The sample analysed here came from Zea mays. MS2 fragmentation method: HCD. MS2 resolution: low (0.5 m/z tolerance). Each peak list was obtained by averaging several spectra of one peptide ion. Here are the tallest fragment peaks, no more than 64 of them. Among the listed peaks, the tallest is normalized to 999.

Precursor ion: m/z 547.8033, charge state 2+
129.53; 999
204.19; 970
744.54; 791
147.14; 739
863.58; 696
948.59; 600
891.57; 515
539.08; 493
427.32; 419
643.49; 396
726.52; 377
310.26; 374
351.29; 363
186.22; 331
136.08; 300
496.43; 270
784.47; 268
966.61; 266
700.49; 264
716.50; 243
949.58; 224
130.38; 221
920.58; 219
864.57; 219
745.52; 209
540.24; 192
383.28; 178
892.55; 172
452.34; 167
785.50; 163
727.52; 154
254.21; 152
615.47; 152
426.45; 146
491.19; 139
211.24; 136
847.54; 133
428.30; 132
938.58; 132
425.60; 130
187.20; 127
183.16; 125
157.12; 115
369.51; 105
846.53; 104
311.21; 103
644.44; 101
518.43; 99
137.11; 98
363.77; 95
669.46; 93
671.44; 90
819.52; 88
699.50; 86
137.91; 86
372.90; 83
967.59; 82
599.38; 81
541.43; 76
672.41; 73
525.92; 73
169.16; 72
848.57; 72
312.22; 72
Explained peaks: 147.14 y1 +K, 204.19 y2 +G, 351.29 y3 +F, 452.34 y4 +T, 599.38 y5 +F, 938.58 y8 +PEL, 254.21 b2 +RP, 383.28 b3 +E, 496.43 b4 +L, 643.49 b5 +F, 744.54 b6 +T, 372.90 b6++, 891.57 b7 +F, 948.59 b8 +G, 186.22 y2-H2O, 726.52 b6-H2O, 615.47 a5, 716.50 a6, 920.58 y8-H2O or a8, 539.08 precursor-H2O++, 644.44 b5 13C, 727.52 b6-H2O 13C, 745.52 b6 13C, 892.55 b7 13C, 949.58 b8 13C
Possible identities:
1. RPELFTFGK	0.99
Calculated monoisotopic mass: 1093.5920 Da
Order taken from the database: none